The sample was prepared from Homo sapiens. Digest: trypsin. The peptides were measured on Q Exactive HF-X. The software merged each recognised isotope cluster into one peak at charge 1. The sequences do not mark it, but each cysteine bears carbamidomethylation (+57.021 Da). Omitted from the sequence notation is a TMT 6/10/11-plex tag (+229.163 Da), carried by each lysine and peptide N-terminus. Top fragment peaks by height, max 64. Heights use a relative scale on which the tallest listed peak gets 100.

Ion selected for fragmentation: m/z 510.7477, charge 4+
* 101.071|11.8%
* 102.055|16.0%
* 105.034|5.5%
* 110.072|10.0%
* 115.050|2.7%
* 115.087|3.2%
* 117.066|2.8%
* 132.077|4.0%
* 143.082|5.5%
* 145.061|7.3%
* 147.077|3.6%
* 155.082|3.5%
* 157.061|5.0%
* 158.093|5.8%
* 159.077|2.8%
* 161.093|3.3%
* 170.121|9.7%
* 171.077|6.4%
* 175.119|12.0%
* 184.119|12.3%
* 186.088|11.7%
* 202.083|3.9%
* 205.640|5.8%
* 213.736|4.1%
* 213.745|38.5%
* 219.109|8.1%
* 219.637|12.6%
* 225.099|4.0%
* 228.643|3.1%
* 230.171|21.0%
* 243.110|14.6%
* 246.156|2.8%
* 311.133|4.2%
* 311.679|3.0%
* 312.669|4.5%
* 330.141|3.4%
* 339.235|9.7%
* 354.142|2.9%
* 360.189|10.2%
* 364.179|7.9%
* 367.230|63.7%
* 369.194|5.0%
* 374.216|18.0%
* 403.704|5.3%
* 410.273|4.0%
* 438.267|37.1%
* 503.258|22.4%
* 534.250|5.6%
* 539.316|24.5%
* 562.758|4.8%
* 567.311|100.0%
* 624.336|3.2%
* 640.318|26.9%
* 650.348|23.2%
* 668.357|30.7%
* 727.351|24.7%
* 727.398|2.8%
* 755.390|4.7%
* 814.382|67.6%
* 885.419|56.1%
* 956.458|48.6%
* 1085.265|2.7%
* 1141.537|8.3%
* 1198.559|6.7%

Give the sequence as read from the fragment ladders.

With a charge of 4+, the precursor at m/z 510.7477 amounts to 2038.962 Da as a neutral molecule.

y fragments, read from the C-terminus, starting with one water and one proton (19.018):
y1 175.119: +156.101 = R
y2 246.156: +71.037 = A
y3 374.216: +128.060 = Q
y4 503.258: +129.042 = E
y5 640.318: +137.060 = H
y6 727.351: +87.033 = S
y7 814.382: +87.031 = S
y8 885.419: +71.037 = A
y 1141.537: +256.118 = perhaps Q + Q
y 1198.559: +57.022 = G
MH+ minus the last y ion: 841.41 = a gap, left open

We read the b series from the N-terminus, starting from a proton (1.007):
b1 367.230: +366.223 = H with the terminal +229.16
b2 438.267: +71.037 = A
b3 567.311: +129.044 = E
b4 668.357: +101.046 = T
b5 755.390: +87.033 = S
b 956.458: +201.068 = a mass that would fit N + S

Across the two ladders, b 755.390 to the complement of y 1198.559: 87.03 = S
Across the two ladders, b 956.458 to the complement of y 1141.537: 57.02 = G
Across the two ladders, b 956.458 to the complement of y 885.419: 199.10 = a mass that would fit A + Q

These steps get as far as HAETSSGG(199.10 Da)ASSHEQAR, leaving the gaps open.

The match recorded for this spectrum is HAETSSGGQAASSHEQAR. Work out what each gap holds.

QA accounts for the 199.10 gap (calc. 199.096).
The whole peptide comes to 2038.962 Da, against 2038.962 measured.

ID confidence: 0.99
Explained peaks:
| m/z | ion |
|---|---|
| 101.07 | imm. Q |
| 102.06 | imm. E |
| 110.07 | imm. H |
| 115.05 | internal-GG |
| 115.09 | internal-AA-CO |
| 117.07 | internal-SG-CO |
| 143.08 | internal-AA |
| 145.06 | internal-SG |
| 158.09 | y1-NH3 |
| 159.08 | internal-AS |
| 175.12 | y1 |
| 184.12 | b1^2+ |
| 186.09 | internal-GQ |
| 202.08 | internal-SGG |
| 219.64 | b2^2+ |
| 225.10 | internal-SH |
| 230.17 | whole tag |
| 243.11 | internal-GGQ |
| 246.16 | y2 |
| 330.14 | internal-SGGQ |
| 339.24 | a1 |
| 354.14 | internal-SHE |
| 364.18 | y6^2+ |
| 367.23 | b1 |
| 369.19 | b5-H2O^2+ |
| 374.22 | y3 |
| 410.27 | a2 |
| 438.27 | b2 |
| 503.26 | y4 |
| 534.25 | b9-NH3^2+ |
| 539.32 | a3 |
| 562.76 | y11-NH3^2+ |
| 567.31 | b3 |
| 640.32 | y5 |
| 650.35 | b4-H2O |
| 668.36 | b4 |
| 727.35 | y6 |
| 727.40 | a5 |
| 755.39 | b5 |
| 814.38 | y7 |
| 885.42 | y8 |
| 956.46 | b8 |
| 1141.54 | y11 |
| 1198.56 | y12 |